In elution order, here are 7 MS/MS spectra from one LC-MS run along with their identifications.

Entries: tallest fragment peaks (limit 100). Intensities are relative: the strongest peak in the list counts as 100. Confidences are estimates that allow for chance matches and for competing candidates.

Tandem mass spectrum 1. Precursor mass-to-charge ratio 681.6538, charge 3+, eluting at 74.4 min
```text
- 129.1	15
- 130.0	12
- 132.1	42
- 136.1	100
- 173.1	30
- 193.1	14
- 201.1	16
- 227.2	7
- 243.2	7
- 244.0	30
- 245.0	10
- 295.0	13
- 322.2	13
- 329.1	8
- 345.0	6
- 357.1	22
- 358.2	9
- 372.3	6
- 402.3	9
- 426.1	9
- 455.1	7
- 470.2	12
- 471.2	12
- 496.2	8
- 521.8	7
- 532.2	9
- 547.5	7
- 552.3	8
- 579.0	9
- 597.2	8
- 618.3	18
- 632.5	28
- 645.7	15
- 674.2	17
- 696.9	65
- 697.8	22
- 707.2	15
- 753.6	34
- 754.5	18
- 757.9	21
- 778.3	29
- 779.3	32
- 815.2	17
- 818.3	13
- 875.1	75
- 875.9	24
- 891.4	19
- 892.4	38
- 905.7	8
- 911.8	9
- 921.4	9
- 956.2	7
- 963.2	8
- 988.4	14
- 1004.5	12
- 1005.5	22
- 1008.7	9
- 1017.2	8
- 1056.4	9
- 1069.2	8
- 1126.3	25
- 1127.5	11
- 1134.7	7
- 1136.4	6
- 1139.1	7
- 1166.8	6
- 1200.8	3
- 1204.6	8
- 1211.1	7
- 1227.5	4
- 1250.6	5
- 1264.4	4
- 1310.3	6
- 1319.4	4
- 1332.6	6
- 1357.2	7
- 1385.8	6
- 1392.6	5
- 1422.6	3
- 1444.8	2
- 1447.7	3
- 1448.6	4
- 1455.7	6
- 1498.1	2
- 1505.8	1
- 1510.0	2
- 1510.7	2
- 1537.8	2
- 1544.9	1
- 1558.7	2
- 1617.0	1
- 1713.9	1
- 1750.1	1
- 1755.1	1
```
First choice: SLTTGHDDVEAHELWGYL (confidence 0.99)
Error: +0.7 ppm | Residues whose order the peaks leave open: S1-L2, T3-H6, D8-E10, W15-G16
Fragment annotation: 132.1 -> y1, 136.1 -> immonium Y, 173.1 -> a2, 201.1 -> b2, 295.0 -> y2, 357.1 -> b7(2+), 597.2 -> b6, 632.5 -> b12(2+), 696.9 -> b13(2+), 753.6 -> b14(2+), 875.1 -> b16(2+), 988.4 -> y8, 1126.3 -> b11, 1127.5 -> b11 M+1, 1392.6 -> b13, 1505.8 -> b14

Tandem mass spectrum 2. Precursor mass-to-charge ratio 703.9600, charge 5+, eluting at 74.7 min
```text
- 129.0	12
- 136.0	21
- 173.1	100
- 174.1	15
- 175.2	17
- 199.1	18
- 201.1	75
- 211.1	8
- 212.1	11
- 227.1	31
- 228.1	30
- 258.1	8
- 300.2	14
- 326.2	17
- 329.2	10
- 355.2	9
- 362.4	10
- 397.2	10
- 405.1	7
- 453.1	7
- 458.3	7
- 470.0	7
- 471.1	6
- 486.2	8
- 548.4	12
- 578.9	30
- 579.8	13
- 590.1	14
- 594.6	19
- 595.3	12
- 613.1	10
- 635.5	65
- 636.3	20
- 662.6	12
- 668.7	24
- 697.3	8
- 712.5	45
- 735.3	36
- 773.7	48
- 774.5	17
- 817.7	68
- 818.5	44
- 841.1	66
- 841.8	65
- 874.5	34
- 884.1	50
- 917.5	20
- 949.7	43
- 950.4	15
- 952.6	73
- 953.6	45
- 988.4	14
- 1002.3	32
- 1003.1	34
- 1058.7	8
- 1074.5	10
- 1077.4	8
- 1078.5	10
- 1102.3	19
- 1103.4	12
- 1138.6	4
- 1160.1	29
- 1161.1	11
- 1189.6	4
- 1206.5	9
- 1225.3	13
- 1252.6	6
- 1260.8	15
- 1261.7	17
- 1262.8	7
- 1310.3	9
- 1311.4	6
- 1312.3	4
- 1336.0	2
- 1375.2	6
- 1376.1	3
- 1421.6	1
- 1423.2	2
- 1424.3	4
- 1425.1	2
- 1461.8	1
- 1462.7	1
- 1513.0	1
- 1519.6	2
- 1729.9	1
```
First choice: SLVQENPEVAMDSIVHMTQHISPTQRAEIVR (confidence 0.99)
Error: -0.7 ppm | Residues whose order the peaks leave open: S1-L2, Q4-N6, P7-E8, M17-I21, S22-V30
Fragment annotation: 173.1 -> a2, 175.2 -> y1, 201.1 -> b2, 300.2 -> b3, 578.9 -> y10(2+), 590.1 -> y15(3+), 635.5 -> y16(3+) or y11(2+), 668.7 -> y17(3+), 735.3 -> y19(3+), 773.7 -> y20(3+), 841.1 -> y22(3+), 884.1 -> y15(2+), 952.6 -> y16(2+), 1002.3 -> y17(2+), 1058.7 -> y18(2+), 1102.3 -> y19(2+), 1138.6 -> y10-18, 1160.1 -> y20(2+), 1225.3 -> y21(2+), 1260.8 -> y22(2+), 1310.3 -> y23(2+), 1423.2 -> y25(2+)

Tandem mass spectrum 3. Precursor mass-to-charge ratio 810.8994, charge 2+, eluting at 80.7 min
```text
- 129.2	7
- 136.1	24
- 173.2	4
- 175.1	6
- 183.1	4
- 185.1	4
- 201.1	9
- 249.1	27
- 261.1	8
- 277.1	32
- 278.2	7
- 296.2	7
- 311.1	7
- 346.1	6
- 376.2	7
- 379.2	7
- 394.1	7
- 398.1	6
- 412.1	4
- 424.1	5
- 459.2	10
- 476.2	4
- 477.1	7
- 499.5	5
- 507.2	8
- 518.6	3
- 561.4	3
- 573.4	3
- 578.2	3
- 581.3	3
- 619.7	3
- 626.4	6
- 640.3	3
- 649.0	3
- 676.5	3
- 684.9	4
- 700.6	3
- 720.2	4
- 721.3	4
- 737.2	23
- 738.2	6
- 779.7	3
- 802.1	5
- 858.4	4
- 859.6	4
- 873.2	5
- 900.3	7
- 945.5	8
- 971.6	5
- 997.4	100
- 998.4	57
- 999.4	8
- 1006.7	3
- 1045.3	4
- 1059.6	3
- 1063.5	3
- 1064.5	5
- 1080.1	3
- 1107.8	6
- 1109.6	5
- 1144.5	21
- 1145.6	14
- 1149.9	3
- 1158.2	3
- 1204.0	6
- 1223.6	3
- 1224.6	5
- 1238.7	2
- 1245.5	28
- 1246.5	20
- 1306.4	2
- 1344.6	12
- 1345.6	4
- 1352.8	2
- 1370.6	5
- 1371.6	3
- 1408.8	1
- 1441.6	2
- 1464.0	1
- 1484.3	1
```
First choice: YLVTFPYPYMNGR (confidence 0.99)
Error: +2.2 ppm | Residues whose order the peaks leave open: Y1-L2, T4-F5, Y9-M10, N11-G12
Fragment annotation: 175.1 -> y1, 249.1 -> a2, 277.1 -> b2, 346.1 -> y3, 376.2 -> b3, 459.2 -> b4-18, 640.3 -> y5, 720.2 -> y6-17, 721.3 -> b6, 737.2 -> y6, 738.2 -> y6 M+1, 900.3 -> y7, 997.4 -> y8, 998.4 -> y8 M+1, 1144.5 -> y9 or b9, 1245.5 -> y10, 1246.5 -> y10 M+1, 1344.6 -> y11, 1345.6 -> y11 M+1

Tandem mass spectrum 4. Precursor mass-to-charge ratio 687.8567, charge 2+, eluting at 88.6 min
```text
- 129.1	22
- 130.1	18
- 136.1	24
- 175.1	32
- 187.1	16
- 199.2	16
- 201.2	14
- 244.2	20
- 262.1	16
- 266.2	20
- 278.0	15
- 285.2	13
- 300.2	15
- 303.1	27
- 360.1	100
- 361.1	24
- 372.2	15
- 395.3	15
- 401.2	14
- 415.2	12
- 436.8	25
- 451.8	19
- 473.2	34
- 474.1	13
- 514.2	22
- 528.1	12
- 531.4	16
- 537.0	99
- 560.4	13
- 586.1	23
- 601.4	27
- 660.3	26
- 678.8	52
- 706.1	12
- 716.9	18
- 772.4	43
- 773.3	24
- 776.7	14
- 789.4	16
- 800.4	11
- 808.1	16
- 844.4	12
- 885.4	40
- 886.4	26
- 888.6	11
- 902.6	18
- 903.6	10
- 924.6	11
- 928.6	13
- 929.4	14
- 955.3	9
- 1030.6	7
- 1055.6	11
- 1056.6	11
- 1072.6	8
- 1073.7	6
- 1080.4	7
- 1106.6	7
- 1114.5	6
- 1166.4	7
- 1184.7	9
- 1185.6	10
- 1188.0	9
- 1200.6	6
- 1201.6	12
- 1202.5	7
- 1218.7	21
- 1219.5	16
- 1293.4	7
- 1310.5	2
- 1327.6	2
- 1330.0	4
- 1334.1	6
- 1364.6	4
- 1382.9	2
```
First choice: (+42.01)-MEGLIEELRSR (confidence 0.99)
Error: +1.1 ppm | Residues whose order the peaks leave open: L8-R9
Fragment annotation: 175.1 -> y1, 262.1 -> y2, 303.1 -> b2, 360.1 -> b3, 361.1 -> b3 M+1, 395.3 -> y6(2+), 401.2 -> y3-17, 451.8 -> y7(2+), 473.2 -> b4, 474.1 -> b4 M+1, 531.4 -> y4, 537.0 -> y9(2+), 586.1 -> b5, 601.4 -> y10(2+), 660.3 -> y5, 678.8 -> parent-18(2+), 772.4 -> y6-17, 773.3 -> y6-17 M+1, 789.4 -> y6, 844.4 -> b7, 885.4 -> y7-17, 886.4 -> y7-17 M+1, 902.6 -> y7, 903.6 -> y7 M+1, 929.4 -> a8, 1055.6 -> y9-17, 1072.6 -> y9, 1073.7 -> y9 M+1, 1200.6 -> b10, 1201.6 -> y10, 1202.5 -> y10 M+1

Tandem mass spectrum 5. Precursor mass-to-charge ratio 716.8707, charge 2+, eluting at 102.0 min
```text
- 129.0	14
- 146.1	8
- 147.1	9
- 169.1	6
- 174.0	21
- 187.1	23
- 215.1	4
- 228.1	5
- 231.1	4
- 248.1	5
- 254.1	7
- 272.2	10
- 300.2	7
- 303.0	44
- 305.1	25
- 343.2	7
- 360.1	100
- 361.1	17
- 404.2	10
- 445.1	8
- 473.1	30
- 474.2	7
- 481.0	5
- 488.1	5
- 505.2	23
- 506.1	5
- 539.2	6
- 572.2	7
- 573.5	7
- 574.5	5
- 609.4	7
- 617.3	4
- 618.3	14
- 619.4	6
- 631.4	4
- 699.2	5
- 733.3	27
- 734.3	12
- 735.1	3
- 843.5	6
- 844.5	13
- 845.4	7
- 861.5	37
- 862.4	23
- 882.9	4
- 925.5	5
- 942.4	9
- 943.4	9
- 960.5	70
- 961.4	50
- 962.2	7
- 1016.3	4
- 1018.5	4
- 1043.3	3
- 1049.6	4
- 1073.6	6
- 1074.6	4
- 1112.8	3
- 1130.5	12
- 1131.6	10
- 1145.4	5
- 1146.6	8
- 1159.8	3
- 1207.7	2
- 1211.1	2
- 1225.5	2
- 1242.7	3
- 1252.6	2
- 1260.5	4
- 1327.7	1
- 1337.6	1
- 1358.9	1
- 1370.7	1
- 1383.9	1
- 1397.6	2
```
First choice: (+42.01)-MEGIVQDITVGTK (confidence 0.99)
Error: -0.8 ppm | Residues whose order the peaks leave open: none
Fragment annotation: 129.0 -> y1-18, 146.1 -> a1, 147.1 -> y1, 174.0 -> b1, 231.1 -> y2-17, 248.1 -> y2, 303.0 -> b2, 305.1 -> y3, 360.1 -> b3, 361.1 -> b3 M+1, 404.2 -> y4, 445.1 -> a4, 473.1 -> b4, 474.2 -> b4 M+1, 505.2 -> y5, 506.1 -> y5 M+1, 572.2 -> b5, 618.3 -> y6, 619.4 -> y6 M+1, 733.3 -> y7, 734.3 -> y7 M+1, 843.5 -> y8-18, 844.5 -> y8-17, 845.4 -> y8-17 M+1, 861.5 -> y8, 862.4 -> y8 M+1, 942.4 -> y9-18, 960.5 -> y9, 961.4 -> y9 M+1, 1073.6 -> y10, 1074.6 -> y10 M+1, 1130.5 -> y11, 1131.6 -> y11 M+1

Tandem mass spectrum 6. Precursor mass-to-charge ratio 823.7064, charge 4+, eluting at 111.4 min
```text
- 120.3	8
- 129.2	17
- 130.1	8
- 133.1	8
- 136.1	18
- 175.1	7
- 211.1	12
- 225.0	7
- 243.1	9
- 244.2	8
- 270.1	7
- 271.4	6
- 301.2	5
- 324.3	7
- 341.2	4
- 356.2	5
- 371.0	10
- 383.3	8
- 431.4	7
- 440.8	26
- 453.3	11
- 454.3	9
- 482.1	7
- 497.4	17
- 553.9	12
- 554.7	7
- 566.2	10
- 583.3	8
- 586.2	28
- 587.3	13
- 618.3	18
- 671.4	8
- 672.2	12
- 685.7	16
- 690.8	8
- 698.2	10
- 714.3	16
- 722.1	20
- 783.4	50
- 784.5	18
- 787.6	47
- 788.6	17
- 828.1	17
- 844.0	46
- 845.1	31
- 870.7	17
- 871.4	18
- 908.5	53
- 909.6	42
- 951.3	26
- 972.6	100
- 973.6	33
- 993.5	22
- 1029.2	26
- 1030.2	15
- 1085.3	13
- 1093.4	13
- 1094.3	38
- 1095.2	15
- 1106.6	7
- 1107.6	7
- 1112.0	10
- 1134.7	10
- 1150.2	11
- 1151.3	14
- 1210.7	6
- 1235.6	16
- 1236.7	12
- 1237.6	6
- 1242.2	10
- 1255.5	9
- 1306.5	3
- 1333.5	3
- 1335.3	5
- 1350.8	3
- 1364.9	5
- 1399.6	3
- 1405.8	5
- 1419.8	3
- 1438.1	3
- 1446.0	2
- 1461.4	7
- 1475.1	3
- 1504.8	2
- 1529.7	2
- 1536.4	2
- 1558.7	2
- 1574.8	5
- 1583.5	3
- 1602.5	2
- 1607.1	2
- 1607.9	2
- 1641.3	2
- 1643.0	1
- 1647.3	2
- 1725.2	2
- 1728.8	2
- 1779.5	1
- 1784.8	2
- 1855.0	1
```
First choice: TLRDPSLPLLELQEIMTSVSTRIPPTVER (confidence 0.99)
Error: +1.7 ppm | Residues whose order the peaks leave open: T1-R3, D4-L7, S18-R22, P25-E28
Fragment annotation: 175.1 -> y1, 301.2 -> y5(2+), 371.0 -> b3, 440.8 -> b8(2+), 497.4 -> b9(2+), 553.9 -> b10(2+), 566.2 -> b5-17, 618.3 -> b11(2+), 671.4 -> y12(2+), 698.2 -> y6, 722.1 -> y13(2+), 783.4 -> b7, 784.5 -> b7 M+1, 787.6 -> y14(2+), 828.1 -> b22(3+), 844.0 -> y15(2+), 908.5 -> y16(2+), 972.6 -> y17(2+), 993.5 -> b9, 1029.2 -> y18(2+), 1093.4 -> y19(2+), 1106.6 -> b10, 1150.2 -> y20(2+), 1235.6 -> b11, 1236.7 -> b11 M+1, 1255.5 -> y22(2+), 1461.4 -> y26(2+)

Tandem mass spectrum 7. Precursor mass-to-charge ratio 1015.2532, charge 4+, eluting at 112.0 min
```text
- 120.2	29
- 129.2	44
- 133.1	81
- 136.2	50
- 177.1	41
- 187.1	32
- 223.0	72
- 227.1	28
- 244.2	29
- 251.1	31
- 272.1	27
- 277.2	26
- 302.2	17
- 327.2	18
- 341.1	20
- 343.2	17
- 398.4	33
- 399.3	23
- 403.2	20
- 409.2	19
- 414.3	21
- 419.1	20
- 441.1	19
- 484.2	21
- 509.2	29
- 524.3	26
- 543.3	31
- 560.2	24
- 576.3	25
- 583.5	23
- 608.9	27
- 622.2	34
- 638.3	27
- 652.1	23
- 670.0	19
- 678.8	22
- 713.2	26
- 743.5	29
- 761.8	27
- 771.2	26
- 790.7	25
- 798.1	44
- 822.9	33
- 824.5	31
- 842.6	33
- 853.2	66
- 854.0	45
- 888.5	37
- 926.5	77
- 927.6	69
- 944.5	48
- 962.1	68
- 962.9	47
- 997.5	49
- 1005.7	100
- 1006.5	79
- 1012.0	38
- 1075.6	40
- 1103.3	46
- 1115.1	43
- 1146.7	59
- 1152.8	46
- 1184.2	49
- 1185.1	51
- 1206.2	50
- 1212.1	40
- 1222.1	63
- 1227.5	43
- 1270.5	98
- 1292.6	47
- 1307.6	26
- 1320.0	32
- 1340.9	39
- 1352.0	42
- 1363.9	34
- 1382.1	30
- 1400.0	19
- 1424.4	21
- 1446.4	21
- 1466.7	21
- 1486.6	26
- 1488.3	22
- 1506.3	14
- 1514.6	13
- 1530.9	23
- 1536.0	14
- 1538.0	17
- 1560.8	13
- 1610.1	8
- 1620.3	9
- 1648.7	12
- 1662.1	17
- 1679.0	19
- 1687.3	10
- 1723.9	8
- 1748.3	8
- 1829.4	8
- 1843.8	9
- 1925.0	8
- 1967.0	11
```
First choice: SYEELEENYTRAYSEALSAFGNGALFVEKFIEKPR (confidence 0.90)
Error: +2.3 ppm | Residues whose order the peaks leave open: S1-Y2, E7-A12, S14-L17, G21-L25, F26-K33, P34-R35
Fragment annotation: 120.2 -> immonium F, 136.2 -> immonium Y, 223.0 -> a2, 251.1 -> b2, 272.1 -> y2, 509.2 -> b4, 622.2 -> b5, 743.5 -> b12(2+), 853.2 -> y15(2+), 926.5 -> y16(2+), 962.1 -> y17(2+), 1005.7 -> y18(2+), 1103.3 -> y29(3+), 1184.2 -> y31(3+), 1292.6 -> y10, 1648.7 -> b13

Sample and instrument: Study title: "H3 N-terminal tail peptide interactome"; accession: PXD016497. Organism of origin: Xenopus laevis. For digestion, trypsin was used. Instrument = Orbitrap Fusion; fragmentation = HCD. Fragment tolerance: 0.5 m/z.